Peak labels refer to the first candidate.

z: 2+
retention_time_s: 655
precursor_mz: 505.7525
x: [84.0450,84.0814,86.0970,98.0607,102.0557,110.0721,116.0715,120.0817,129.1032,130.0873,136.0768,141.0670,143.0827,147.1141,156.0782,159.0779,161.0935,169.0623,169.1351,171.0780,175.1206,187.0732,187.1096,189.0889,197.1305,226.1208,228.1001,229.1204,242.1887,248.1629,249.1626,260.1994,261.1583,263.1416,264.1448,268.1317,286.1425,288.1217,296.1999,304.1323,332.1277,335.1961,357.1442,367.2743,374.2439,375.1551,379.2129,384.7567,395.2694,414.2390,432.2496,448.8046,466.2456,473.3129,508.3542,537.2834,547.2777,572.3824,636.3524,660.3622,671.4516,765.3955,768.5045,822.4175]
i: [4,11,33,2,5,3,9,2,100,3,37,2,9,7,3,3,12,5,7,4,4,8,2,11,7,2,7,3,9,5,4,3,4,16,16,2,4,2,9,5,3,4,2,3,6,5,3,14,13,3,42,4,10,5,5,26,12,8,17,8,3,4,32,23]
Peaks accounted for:
mz,ion
175.12,y1
379.21,y3
466.25,y4
537.28,y5
636.35,y6
765.40,y7
822.42,y8
189.09,b2
375.16,b4
171.08,b2-H2O
228.10,b3-H2O
357.14,b4-H2O
161.09,a2
268.13,internal GEV-H2O
286.14,internal GEV
288.12,internal TGE
84.05,Imm-E-H2O
102.06,Imm-E
120.08,Imm-F
Sequence: STGEVASFGR (very strong, 99%)
Calculated monoisotopic mass: 1009.4829 Da
Matched intensity: 23%
Cleavages seen: 7 of 9
Protein: Carbamoyl phosphate synthase arginine-specific large chain (CPA2, P03965)
Order taken from the database: S1-T2, F8-G9

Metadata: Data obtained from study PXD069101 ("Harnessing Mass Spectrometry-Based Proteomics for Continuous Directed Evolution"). Sample species: Saccharomyces cerevisiae. The protein sample was treated with trypsin for digestion. The peptide ions were fragmented by HCD.